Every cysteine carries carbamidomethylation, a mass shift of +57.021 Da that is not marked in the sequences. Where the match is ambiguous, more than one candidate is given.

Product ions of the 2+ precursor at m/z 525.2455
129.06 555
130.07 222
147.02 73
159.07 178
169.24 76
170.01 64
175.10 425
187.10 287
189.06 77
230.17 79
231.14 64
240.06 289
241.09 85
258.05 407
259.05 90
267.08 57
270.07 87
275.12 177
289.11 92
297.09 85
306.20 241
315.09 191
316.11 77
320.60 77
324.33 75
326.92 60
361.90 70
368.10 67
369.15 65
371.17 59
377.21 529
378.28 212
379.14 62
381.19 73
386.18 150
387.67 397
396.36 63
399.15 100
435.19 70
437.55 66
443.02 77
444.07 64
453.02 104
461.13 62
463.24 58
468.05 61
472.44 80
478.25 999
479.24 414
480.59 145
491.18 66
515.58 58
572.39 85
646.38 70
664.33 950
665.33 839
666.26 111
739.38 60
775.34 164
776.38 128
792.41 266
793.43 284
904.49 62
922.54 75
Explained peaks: 175.10: y1 | 306.20: y2 | 377.21: y3 | 478.25: y4 | 664.33: y5 | 792.41: y6 | 129.06: b2 | 258.05: b3 | 386.18: b4 | 572.39: b5 | 289.11: y2-NH3 | 646.38: y5-H2O | 775.34: y6-NH3 | 904.49: y7-NH3 | 240.06: b3-H2O | 368.10: b4-H2O | 230.17: a3 | 159.07: imm. W | 479.24: y4 13C
Shortlist: {"AGEQWTAMR": 0.99}
Chemical formula: C44H68N14O14S
Theoretical neutral mass: 1048.4760 Da
Error: +0.4 ppm
Backbone bonds with an ion: 7 of 8
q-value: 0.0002
Residues the ladder does not order: A1-G2

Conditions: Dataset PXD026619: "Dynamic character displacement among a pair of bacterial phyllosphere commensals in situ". The study covers Rhizobium sp. Leaf68 and Sphingomonas sp. Leaf257. The protease here was trypsin. Spectra from Orbitrap Fusion, fragmentation method HCD. Expect fragment mass errors of up to 0.5 m/z.